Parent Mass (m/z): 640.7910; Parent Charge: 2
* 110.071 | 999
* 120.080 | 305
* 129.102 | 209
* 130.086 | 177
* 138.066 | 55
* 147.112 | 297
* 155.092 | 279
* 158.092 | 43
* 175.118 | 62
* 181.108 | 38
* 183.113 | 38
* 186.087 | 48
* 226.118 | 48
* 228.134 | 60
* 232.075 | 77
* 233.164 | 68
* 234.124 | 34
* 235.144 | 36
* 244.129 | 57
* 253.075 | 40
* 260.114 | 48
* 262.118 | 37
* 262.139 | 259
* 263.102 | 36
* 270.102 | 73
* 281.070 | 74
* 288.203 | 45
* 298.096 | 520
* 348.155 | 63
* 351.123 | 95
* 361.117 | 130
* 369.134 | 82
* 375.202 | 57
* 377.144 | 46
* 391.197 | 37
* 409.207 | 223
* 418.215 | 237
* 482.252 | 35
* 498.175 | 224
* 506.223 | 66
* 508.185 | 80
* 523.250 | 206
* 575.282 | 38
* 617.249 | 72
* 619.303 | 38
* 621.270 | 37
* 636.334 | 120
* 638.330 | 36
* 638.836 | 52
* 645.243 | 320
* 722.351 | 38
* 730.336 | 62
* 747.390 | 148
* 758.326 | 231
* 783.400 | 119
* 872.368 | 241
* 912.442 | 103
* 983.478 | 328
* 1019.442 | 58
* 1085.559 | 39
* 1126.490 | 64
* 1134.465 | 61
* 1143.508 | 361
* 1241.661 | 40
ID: HC[Carbamidomethyl]AEFLNFDK, 0.99
Modifications: carbamidomethylation on C2
Molecular formula: C57H81N15O17S
Error: +1.5 ppm
Precursor neutral mass: 1279.567 Da
Ions assigned: 147.112: y1, 262.139: y2, 409.207: y3, 523.250: y4, 636.334: y5, 783.400: y6, 912.442: y7, 983.478: y8, 1143.508: y9, 298.096: b2, 369.134: b3, 498.175: b4, 645.243: b5, 758.326: b6, 872.368: b7, 1019.442: b8, 1134.465: b9, 129.102: y1-H2O, 130.086: y1-NH3, 244.129: y2-H2O, 391.197: y3-H2O, 506.223: y4-NH3, 619.303: y5-NH3, 1126.490: y9-NH3, 351.123: b3-H2O, 270.102: a2, 617.249: a5, 730.336: a6, 228.134: internal LN, 232.075: internal C[Carbamidomethyl]A, 234.124: internal NF-CO, 262.118: internal NF, 263.102: internal FD, 348.155: internal AEF, 361.117: internal C[Carbamidomethyl]AE, 375.202: internal FLN, 377.144: internal NFD, 508.185: internal C[Carbamidomethyl]AEF, 110.071: imm H, 120.080: imm F

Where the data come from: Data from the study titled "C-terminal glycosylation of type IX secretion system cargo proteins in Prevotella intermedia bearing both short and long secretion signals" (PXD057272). Species: Prevotella intermedia ATCC 25611 = DSM 20706. Digestion of the proteins employed trypsin. For these measurements the instrument was Orbitrap Fusion Lumos.